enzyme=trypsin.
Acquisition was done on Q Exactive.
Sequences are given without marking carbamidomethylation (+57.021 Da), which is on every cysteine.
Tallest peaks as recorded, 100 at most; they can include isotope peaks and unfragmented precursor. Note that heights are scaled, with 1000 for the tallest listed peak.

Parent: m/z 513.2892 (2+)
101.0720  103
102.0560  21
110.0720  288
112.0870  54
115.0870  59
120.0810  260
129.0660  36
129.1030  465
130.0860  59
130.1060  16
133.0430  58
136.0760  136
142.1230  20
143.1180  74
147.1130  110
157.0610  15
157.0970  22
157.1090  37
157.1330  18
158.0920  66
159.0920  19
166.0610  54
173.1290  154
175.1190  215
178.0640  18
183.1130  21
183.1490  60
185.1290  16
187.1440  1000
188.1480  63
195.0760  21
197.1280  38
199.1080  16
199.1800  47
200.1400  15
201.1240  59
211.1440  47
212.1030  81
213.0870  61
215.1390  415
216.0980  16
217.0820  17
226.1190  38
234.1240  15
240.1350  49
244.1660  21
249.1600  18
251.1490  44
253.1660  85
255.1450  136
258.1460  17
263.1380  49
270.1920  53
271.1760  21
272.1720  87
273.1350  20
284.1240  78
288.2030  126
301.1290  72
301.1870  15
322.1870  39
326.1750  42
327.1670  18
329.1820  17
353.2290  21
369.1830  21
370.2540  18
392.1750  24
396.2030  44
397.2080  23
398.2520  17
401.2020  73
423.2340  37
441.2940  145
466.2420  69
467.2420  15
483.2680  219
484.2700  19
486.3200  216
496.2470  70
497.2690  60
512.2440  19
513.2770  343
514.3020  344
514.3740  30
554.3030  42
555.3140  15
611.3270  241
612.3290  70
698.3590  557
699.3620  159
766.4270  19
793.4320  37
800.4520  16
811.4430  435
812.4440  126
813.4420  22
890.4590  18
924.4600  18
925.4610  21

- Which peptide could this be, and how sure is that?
    TLLSGAPNPR, probability 99%

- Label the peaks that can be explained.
  y1 = 175.1190; y2 = 272.1720; y4 = 483.2680; y5 = 554.3030; y6 = 611.3270; y7 = 698.3590; y8 = 811.4430; b2 = 215.1390; y1-H2O = 157.1090; y1-NH3 = 158.0920; y2-NH3 = 255.1450; y4-NH3 = 466.2420; y8-H2O = 793.4320; b2-H2O = 197.1280; a2 = 187.1440; internal-GA-CO = 101.0720; internal-GA = 129.0660; internal-LS-CO = 173.1290; internal-LS-H2O = 183.1130; internal-LS = 201.1240; internal-PN = 212.1030; internal-SGA = 216.0980; internal-GAP = 226.1190; internal-LSG-H2O = 240.1350; internal-LSG = 258.1460; internal-LSGA = 329.1820; R-NH3 immonium = 112.0870; a2 isotope = 188.1480; y4-NH3 isotope = 467.2420; y4 isotope = 484.2700; y6 isotope = 612.3290; y7 isotope = 699.3620; y8 isotope = 812.4440; y8 2nd isotope = 813.4420

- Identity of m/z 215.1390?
  Identity of m/z 215.1390: b2 - the first 2 residues (TL), charge 1+.

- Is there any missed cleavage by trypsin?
  Missed cleavages: none.

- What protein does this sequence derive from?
  Alkaline phosphatase (NCU03801, Q1K7G9), residues 117 to 126.

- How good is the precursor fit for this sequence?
  The error is -2.6 ppm, given a calculated m/z of 513.2905.